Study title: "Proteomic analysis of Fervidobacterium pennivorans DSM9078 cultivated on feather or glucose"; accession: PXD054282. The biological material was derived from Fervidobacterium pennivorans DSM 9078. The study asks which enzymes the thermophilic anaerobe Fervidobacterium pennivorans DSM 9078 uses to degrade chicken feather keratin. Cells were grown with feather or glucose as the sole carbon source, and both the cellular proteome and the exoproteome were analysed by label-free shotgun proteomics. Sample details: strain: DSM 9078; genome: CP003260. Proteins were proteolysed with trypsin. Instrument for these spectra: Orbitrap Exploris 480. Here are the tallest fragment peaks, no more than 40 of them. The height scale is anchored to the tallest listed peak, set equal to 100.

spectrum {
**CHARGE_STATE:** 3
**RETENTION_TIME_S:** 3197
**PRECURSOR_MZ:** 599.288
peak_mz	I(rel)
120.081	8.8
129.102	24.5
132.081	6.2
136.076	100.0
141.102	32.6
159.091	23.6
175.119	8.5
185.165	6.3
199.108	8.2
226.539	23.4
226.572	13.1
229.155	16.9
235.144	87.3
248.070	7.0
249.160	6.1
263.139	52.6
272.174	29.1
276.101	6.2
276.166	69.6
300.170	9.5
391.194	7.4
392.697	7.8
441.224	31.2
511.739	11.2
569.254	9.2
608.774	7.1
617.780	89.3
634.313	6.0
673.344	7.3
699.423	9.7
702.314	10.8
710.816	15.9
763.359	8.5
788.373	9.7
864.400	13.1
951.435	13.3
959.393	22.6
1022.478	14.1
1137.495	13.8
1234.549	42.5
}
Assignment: YVIWPDGTTEKDDTR (99%)
Modified residues: none
Molecular formula: C79H118N20O28
Explained intensity: 71%
Backbone bonds with an ion: 11 of 14
Source protein: EDD domain protein, DegV family (Ferpe_0426, H9UAM3)
Species: Fervidobacterium pennivorans
Measured neutral mass: 1794.842 Da
Residues the ladder does not order: Y1-V2, G7-T8, K11-D12
Annotated peaks: y1 = 175.119, y2 = 276.166, y3 = 391.194, y5 = 634.313, y6 = 763.359, y7 = 864.400, y9 = 1022.478, y9(2+) = 511.739, y10 = 1137.495, y10(2+) = 569.254, y11 = 1234.549, y11(2+) = 617.780, y12(2+) = 710.816, b2 = 263.139, y11-H2O(2+) = 608.774, y12-NH3(2+) = 702.314, a2 = 235.144, internal IW-CO = 272.174, internal IW = 300.170, Imm-Y = 136.076, Imm-W = 159.091